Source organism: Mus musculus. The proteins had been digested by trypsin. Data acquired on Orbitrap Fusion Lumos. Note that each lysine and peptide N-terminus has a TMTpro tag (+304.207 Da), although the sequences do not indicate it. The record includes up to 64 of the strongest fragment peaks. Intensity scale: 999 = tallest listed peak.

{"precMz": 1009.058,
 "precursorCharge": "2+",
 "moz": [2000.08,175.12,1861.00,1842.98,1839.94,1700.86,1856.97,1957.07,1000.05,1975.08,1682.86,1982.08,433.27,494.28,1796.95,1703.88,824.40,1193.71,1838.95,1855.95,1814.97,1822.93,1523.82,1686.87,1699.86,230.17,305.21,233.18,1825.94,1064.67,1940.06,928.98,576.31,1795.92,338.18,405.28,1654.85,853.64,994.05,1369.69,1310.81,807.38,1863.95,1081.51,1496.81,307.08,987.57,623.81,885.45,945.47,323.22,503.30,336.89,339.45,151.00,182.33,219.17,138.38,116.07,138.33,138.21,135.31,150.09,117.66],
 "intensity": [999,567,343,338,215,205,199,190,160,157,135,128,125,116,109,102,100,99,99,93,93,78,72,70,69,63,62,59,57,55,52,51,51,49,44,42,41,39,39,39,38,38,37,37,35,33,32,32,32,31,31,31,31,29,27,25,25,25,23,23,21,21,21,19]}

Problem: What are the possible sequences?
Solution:
1. QAKQESNEYRR, firm

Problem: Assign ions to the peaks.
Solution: 175.12 y1, 494.28 y3, 824.40 y6, 1081.51 y8, 433.27 b1, 1064.67 b4, 1193.71 b5, 1523.82 b8, 1686.87 b9, 1842.98 b10, 807.38 y6-NH3, 1825.94 b10-NH3, 405.28 a1, 1000.05 p-H2O++, 305.21 whole tag

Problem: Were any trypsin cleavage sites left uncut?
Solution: 2 left uncut: after K3 and R10.

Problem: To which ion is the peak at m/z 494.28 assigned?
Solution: m/z 494.28 is labelled y3, which refers to the last 3 residues (YRR), charge 1+.